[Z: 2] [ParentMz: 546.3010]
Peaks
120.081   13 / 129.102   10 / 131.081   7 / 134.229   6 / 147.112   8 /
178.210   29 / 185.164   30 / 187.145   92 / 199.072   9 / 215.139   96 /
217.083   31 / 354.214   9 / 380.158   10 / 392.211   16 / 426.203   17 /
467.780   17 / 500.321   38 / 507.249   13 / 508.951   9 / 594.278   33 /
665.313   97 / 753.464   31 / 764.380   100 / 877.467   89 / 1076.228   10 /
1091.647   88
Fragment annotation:
| m/z | ion |
|---|---|
| 147.112 | y1 |
| 392.211 | y4 |
| 507.249 | y5 |
| 594.278 | y6 |
| 665.313 | y7 |
| 764.380 | y8 |
| 877.467 | y9 |
| 215.139 | b2 |
| 129.102 | y1-H2O |
| 187.145 | a2 |
Top hit: TLIVASN[+0.9840]GSTK
Posterior probability: 98%
Alternatives: none
Modifications: deamidation on N7
Elemental formula: C46H82N12O18
Precursor error: +0.4 ppm
Bonds covered: 7 of 10
Organism: Trichoplusia ni

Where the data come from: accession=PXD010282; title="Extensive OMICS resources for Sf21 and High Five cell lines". Species in the dataset: Spodoptera frugiperda and Trichoplusia ni. Digested with trypsin. Peaks come from MaxQuant's processed lists, in which most multiply charged fragments are given as 1+.